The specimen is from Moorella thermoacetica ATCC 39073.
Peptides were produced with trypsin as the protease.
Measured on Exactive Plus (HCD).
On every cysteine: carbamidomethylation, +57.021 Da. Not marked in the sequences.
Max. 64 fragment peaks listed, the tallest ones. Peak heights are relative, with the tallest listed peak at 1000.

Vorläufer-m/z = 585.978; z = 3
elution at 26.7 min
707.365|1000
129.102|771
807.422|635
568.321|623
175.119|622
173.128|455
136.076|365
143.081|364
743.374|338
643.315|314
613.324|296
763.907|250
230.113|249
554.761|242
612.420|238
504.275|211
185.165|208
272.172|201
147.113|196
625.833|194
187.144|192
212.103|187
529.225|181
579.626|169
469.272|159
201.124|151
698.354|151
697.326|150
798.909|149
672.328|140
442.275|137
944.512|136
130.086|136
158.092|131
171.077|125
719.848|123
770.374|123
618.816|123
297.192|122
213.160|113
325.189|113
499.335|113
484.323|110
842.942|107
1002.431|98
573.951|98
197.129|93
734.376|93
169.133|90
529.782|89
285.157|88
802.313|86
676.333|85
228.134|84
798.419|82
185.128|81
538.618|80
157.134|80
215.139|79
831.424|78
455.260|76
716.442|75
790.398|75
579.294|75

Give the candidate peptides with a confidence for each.
AASIYN[Deamidated]HDRDLPVRK [almost certain, 99%]

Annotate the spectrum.
129.102 y1-H2O
130.086 y1-NH3
136.076 imm(Y)
143.081 b2
147.113 y1
169.133 internal PV-CO
173.128 internal SI-CO
197.129 internal PV
201.124 internal SI
212.103 b3-H2O
230.113 b3
325.189 b4-H2O
442.275 y7++
499.335 y4
538.618 y13+++
568.321 y9++
612.420 y5
625.833 y10++
698.354 y11-H2O++
707.365 y11++
763.907 y12++
798.419 y13-H2O++
798.909 y13-NH3++
807.422 y13++
842.942 y14++